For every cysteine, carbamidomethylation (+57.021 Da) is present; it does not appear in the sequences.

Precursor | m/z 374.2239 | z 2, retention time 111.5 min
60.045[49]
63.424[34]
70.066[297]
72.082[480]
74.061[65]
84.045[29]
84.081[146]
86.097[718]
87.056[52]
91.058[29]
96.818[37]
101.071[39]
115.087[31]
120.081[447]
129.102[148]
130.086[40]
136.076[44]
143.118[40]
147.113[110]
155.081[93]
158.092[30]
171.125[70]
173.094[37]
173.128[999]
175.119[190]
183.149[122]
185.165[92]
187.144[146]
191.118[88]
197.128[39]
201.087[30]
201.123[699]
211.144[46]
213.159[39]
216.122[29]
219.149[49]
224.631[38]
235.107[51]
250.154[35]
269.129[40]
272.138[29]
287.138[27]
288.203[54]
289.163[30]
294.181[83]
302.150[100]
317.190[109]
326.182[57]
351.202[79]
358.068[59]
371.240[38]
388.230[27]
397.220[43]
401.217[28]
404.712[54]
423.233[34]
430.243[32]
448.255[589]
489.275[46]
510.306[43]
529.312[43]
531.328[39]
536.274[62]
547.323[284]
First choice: SLVPGFK
Confidence: 0.99
Also possible: -
Elemental formula: C36H58N8O9
Monoisotopic mass: 746.4327 Da
Mass error: +0.8 ppm
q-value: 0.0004
What each peak is:
60.045[49] = a1
63.424[34] = none
70.066[297] = imm. P
72.082[480] = imm. V
74.061[65] = none
84.045[29] = none
84.081[146] = imm. K-17
86.097[718] = imm. L/I
87.056[52] = none
91.058[29] = none
96.818[37] = none
101.071[39] = none
115.087[31] = none
120.081[447] = imm. F
129.102[148] = y1-18
130.086[40] = y1-17
136.076[44] = none
143.118[40] = none
147.113[110] = y1
155.081[93] = int(PG)
158.092[30] = none
171.125[70] = none
173.094[37] = none
173.128[999] = a2
175.119[190] = none
183.149[122] = none
185.165[92] = int(LV-28)
187.144[146] = none
191.118[88] = none
197.128[39] = int(VP)
201.087[30] = none
201.123[699] = b2
211.144[46] = none
213.159[39] = int(LV)
216.122[29] = none
219.149[49] = none
224.631[38] = y4^2+
235.107[51] = none
250.154[35] = none
269.129[40] = none
272.138[29] = none
287.138[27] = none
288.203[54] = none
289.163[30] = none
294.181[83] = y2
302.150[100] = int(PGF)
317.190[109] = none
326.182[57] = none
351.202[79] = y3
358.068[59] = none
371.240[38] = none
388.230[27] = none
397.220[43] = none
401.217[28] = int(VPGF)
404.712[54] = none
423.233[34] = none
430.243[32] = y4-18
448.255[589] = y4
489.275[46] = none
510.306[43] = none
529.312[43] = none
531.328[39] = none
536.274[62] = none
547.323[284] = y5

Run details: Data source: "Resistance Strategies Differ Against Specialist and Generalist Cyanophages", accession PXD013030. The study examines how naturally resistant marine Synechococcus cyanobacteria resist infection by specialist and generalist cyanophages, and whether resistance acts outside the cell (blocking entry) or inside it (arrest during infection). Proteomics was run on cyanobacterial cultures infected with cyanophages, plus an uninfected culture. The sample: organism: Synechococcus; treatment: uninfected. Proteins were digested with trypsin. Recorded with HCD fragmentation (instrument: Q Exactive).